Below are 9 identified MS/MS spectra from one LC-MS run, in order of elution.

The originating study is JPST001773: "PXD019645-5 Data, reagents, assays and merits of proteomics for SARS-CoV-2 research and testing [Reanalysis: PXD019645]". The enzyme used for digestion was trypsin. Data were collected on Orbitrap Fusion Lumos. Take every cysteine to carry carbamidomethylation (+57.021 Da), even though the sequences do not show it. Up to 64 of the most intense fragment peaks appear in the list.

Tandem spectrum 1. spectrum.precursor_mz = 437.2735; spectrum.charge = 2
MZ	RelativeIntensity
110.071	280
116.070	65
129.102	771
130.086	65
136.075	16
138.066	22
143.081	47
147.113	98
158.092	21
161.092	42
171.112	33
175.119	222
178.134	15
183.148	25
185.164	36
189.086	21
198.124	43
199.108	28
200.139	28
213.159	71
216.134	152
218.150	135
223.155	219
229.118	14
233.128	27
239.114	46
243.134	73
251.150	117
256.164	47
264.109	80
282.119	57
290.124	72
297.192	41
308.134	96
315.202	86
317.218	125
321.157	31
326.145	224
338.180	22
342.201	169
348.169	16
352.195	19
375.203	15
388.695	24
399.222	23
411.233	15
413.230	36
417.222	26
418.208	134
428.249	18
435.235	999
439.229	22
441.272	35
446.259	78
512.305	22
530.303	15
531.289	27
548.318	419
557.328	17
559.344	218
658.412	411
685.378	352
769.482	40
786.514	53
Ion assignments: 129.102 [y1-H2O]; 130.086 [y1-NH3]; 147.113 [y1]; 198.124 [b2-H2O]; 199.108 [b2-NH3]; 200.139 [y2-H2O]; 216.134 [b2]; 218.150 [y2]; 297.192 [b3-H2O]; 315.202 [b3]; 317.218 [y3]; 342.201 [int. VLE]; 428.249 [y4-H2O]; 441.272 [int. VLEV]; 446.259 [y4]; 557.328 [b5]; 559.344 [y5]; 658.412 [y6]; 769.482 [y7-NH3]; 786.514 [y7]
Suggested sequence: SKVLEVAK
Confidence in the match: 99%
Also possible: none in contention
PTMs: none
Elemental formula: C39H72N10O12

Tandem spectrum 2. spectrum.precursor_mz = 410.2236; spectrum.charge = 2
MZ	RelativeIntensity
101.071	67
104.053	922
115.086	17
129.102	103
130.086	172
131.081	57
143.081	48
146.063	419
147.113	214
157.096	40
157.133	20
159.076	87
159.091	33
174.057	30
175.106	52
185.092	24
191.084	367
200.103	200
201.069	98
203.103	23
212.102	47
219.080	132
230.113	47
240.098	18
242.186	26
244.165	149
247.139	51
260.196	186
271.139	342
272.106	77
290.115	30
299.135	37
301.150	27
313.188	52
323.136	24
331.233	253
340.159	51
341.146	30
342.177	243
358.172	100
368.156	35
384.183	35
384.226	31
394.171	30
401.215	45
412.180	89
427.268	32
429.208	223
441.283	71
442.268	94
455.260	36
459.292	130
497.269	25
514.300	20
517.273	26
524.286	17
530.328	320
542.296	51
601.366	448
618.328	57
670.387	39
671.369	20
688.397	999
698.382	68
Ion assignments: 101.071 [Imm-Q]; 104.053 [Imm-M]; 115.086 [int. AA-CO]; 129.102 [y1-H2O]; 130.086 [y1-NH3]; 131.081 [int. SA-CO]; 143.081 [int. AA]; 147.113 [y1]; 159.076 [int. SA]; 191.084 [a2]; 200.103 [int. AQ]; 201.069 [b2-H2O]; 212.102 [int. SAA-H2O]; 219.080 [b2]; 230.113 [int. SAA]; 242.186 [y2-H2O]; 260.196 [y2]; 271.139 [int. AAQ]; 272.106 [b3-H2O]; 290.115 [b3]; 313.188 [int. QAL]; 331.233 [y3]; 342.177 [int. AAQA]; 358.172 [int. SAAQ]; 384.226 [int. AQAL]; 401.215 [precursor-H2O++]; 441.283 [y4-H2O]; 442.268 [y4-NH3]; 459.292 [y4]; 530.328 [y5]; 601.366 [y6]; 670.387 [y7-H2O]; 671.369 [y7-NH3]; 688.397 [y7]
Suggested sequence: MSAAQALK
Confidence in the match: 99%
Also possible: none in contention
PTMs: none
Elemental formula: C34H62N10O11S

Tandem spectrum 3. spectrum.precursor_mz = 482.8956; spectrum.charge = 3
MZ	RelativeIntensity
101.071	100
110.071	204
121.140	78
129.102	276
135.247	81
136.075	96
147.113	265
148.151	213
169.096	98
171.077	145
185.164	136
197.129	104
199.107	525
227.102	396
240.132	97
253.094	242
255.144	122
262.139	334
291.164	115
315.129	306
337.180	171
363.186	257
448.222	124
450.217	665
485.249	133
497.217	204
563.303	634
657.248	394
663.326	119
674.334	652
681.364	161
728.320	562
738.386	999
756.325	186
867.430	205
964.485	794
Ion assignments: 101.071 [Imm-Q]; 110.071 [Imm-H]; 129.102 [y1-H2O]; 147.113 [y1]; 262.139 [y2]; 337.180 [y6-H2O++]; 363.186 [y3]; 450.217 [y4]; 497.217 [b4]; 563.303 [y5]; 657.248 [b5]; 674.334 [y6-NH3]
Suggested sequence: IMHDCVQLSTDK
Confidence in the match: 99%
Also possible: none in contention
PTMs: only the fixed ones
Elemental formula: C59H99N17O21S2

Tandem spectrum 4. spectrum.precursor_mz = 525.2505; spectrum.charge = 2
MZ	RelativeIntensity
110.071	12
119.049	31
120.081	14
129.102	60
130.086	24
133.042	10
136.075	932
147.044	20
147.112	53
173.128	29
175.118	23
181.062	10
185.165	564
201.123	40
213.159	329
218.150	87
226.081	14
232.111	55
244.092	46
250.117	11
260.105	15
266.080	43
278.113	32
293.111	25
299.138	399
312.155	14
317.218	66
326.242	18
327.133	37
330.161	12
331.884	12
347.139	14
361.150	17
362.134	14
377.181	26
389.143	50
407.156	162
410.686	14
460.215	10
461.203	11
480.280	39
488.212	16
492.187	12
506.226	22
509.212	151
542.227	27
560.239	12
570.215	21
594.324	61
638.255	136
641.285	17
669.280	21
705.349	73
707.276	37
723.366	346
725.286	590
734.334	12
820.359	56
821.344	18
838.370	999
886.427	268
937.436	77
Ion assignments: 129.102 [y1-H2O]; 130.086 [y1-NH3]; 136.075 [Imm-Y]; 147.112 [y1]; 201.123 [y2-NH3]; 218.150 [y2]; 299.138 [a2]; 317.218 [y3]; 327.133 [b2]; 377.181 [int. NYV]; 389.143 [int. YEN-H2O]; 407.156 [int. YEN]; 480.280 [y4]; 506.226 [int. ENYV]; 570.215 [b4]; 594.324 [y5]; 705.349 [y6-H2O]; 723.366 [y6]; 886.427 [y7]
Suggested sequence: YYENYVAK
Confidence in the match: 99%
Also possible: none in contention
PTMs: none
Elemental formula: C50H68N10O15

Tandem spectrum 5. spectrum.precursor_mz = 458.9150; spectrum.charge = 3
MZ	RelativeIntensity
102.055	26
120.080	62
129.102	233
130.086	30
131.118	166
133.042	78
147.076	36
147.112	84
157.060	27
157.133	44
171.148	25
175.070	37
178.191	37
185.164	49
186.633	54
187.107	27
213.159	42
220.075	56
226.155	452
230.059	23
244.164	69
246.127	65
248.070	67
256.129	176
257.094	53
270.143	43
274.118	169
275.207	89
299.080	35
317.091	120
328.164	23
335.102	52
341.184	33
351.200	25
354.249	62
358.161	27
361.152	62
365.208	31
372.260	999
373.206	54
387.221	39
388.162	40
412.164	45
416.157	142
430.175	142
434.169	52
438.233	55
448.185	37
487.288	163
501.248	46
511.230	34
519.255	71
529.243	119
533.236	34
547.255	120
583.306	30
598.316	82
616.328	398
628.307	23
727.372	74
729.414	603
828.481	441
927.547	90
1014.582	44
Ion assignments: 102.055 [Imm-E]; 129.102 [y1-H2O]; 130.086 [y1-NH3]; 133.042 [Imm-C(cam)]; 147.076 [int. SS-CO]; 147.112 [y1]; 157.060 [int. SS-H2O]; 175.070 [int. SS]; 185.164 [int. VI-CO]; 186.633 [y3++]; 187.107 [int. SV]; 213.159 [int. VI]; 220.075 [int. CS-CO]; 226.155 [int. PK]; 230.059 [int. CS-H2O]; 246.127 [a2]; 248.070 [int. CS]; 274.118 [b2]; 275.207 [y2]; 317.091 [int. CSS-H2O]; 335.102 [int. CSS]; 341.184 [int. DPK]; 354.249 [y3-H2O]; 358.161 [int. IED]; 361.152 [b3]; 365.208 [y6++]; 372.260 [y3]; 373.206 [int. SSVV]; 430.175 [b4-H2O]; 434.169 [int. CSSV]; 448.185 [b4]; 487.288 [y4]; 519.255 [a5]; 529.243 [b5-H2O]; 547.255 [b5]; 598.316 [y5-H2O]; 616.328 [y5]; 628.307 [b6-H2O]; 729.414 [y6]; 828.481 [y7]; 927.547 [y8]; 1014.582 [y9]
Suggested sequence: LCSSVVIEDPKK
Confidence in the match: 99%
Also possible: none in contention
PTMs: only the fixed ones
Elemental formula: C59H103N15O20S

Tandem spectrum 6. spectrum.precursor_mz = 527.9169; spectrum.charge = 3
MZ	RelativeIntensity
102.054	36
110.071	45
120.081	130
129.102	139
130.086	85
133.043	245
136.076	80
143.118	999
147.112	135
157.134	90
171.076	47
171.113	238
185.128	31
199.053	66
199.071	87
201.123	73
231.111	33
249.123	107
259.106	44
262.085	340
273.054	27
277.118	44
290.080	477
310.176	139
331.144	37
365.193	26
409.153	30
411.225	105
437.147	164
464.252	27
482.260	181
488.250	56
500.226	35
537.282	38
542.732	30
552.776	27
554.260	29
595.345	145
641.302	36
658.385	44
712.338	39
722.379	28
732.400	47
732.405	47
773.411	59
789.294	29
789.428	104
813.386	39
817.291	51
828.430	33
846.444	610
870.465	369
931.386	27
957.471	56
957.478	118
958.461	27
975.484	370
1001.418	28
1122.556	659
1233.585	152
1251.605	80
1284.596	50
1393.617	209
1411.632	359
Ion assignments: 102.054 [Imm-E]; 110.071 [Imm-H]; 120.081 [Imm-F]; 129.102 [y1-H2O]; 130.086 [y1-NH3]; 133.043 [Imm-C(cam)]; 136.076 [Imm-Y]; 143.118 [a2]; 147.112 [y1]; 157.134 [int. LA-CO]; 171.113 [b2]; 185.128 [int. LA]; 249.123 [int. EF-CO]; 259.106 [int. EF-H2O]; 262.085 [int. CE-CO]; 277.118 [int. EF]; 290.080 [int. CE]; 310.176 [y2]; 331.144 [b3]; 365.193 [int. GGHL]; 411.225 [y3]; 437.147 [int. CEF]; 464.252 [y4-H2O]; 482.260 [y4]; 488.250 [y9++]; 552.776 [y10-H2O++]; 595.345 [y5]; 732.405 [y6]; 789.428 [y7]; 828.430 [y8-H2O]; 846.444 [y8]; 957.478 [y9-H2O]; 958.461 [y9-NH3]; 975.484 [y9]; 1122.556 [y10]; 1233.585 [y11-H2O]; 1251.605 [y11]; 1393.617 [y12-H2O]; 1411.632 [y12]
Suggested sequence: AVCEFEGGHLATYK
Confidence in the match: 99%
Also possible: none in contention
PTMs: only the fixed ones
Elemental formula: C70H104N18O22S

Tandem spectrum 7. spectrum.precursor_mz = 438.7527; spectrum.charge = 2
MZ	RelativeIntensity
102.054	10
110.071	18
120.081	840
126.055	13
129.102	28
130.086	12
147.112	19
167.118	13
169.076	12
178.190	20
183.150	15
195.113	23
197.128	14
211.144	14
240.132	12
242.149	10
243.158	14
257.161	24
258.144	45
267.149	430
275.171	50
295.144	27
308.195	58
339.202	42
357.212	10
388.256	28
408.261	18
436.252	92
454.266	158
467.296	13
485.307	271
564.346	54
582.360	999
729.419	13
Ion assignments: 120.081 [Imm-F]; 129.102 [y1-H2O]; 130.086 [y1-NH3]; 147.112 [y1]; 167.118 [int. PP-CO]; 183.150 [int. PL-CO]; 195.113 [int. PP]; 211.144 [int. PL]; 242.149 [int. LQ]; 243.158 [y4++]; 257.161 [y2-H2O]; 258.144 [y2-NH3]; 267.149 [a2]; 275.171 [y2]; 295.144 [b2]; 308.195 [int. PPL]; 339.202 [int. PLQ]; 388.256 [y3]; 436.252 [int. PPLQ]; 467.296 [y4-H2O]; 485.307 [y4]; 582.360 [y5]
Suggested sequence: FFPPLQK
Confidence in the match: 99%
Also possible: none in contention
PTMs: none
Elemental formula: C45H65N9O9

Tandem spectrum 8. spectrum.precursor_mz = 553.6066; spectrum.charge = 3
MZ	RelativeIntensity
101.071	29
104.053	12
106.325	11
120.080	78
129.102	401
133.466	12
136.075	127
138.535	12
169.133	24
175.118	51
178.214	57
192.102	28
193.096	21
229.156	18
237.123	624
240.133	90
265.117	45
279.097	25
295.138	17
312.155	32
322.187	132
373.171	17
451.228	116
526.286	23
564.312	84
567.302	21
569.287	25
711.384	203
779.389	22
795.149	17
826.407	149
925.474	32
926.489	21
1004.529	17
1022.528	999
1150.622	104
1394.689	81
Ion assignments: 120.080 [Imm-F]; 136.075 [Imm-Y]; 175.118 [y1]; 237.123 [a2]; 265.117 [b2]; 279.097 [int. YD]; 312.155 [int. PVD]; 322.187 [y2]; 373.171 [int. DEK]; 451.228 [y3]; 564.312 [y4]; 567.302 [y9-NH3++]; 711.384 [y5]; 826.407 [y6]; 925.474 [y7]; 1022.528 [y8]; 1150.622 [y9]; 1394.689 [y11]
Suggested sequence: TYDEKPVDFLEFR
Confidence in the match: 99%
Also possible: none in contention
PTMs: none
Elemental formula: C77H111N17O24

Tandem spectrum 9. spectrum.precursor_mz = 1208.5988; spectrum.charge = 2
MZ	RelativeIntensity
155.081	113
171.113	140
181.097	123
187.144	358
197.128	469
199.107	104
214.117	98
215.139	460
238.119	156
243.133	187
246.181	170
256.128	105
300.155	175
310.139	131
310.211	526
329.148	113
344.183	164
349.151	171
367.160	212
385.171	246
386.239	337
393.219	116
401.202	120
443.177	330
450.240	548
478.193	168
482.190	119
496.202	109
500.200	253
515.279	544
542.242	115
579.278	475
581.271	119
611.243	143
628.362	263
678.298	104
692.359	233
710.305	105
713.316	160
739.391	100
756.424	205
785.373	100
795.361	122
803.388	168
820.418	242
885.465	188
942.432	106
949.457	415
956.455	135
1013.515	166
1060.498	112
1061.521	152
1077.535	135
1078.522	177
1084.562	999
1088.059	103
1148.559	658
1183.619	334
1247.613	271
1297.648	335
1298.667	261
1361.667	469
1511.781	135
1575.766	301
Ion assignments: 155.081 [int. GP]; 171.113 [int. VA]; 181.097 [int. PT-H2O]; 187.144 [a2]; 197.128 [b2-H2O]; 199.107 [int. PT]; 214.117 [int. VN]; 215.139 [b2]; 238.119 [int. GPT-H2O]; 243.133 [int. LE]; 246.181 [y2]; 256.128 [int. GPT]; 300.155 [int. LEG]; 310.211 [b3-H2O]; 344.183 [int. TLE]; 385.171 [int. EGPT]; 386.239 [y4-CH4SO]; 393.219 [y3]; 401.202 [int. TLEG]; 443.177 [int. PTED]; 450.240 [y4]; 515.279 [y5-CH4SO]; 542.242 [int. PTEDV]; 579.278 [y5]; 628.362 [y6-CH4SO]; 692.359 [y6]; 756.424 [y7-CH4SO]; 803.388 [y7-NH3]; 820.418 [y7]; 885.465 [y8-CH4SO]; 949.457 [y8]; 956.455 [b9]; 1060.498 [y9-NH3]; 1077.535 [y9]; 1084.562 [y10-CH4SO]; 1148.559 [y10]; 1247.613 [y11]; 1361.667 [y12]; 1575.766 [y14]
Suggested sequence: ITLEGPTEDVNVAQEQIEGM[+15.9949]VK
Confidence in the match: 99%
Also possible: none in contention
PTMs: oxidation on M20
Elemental formula: C102H170N26O39S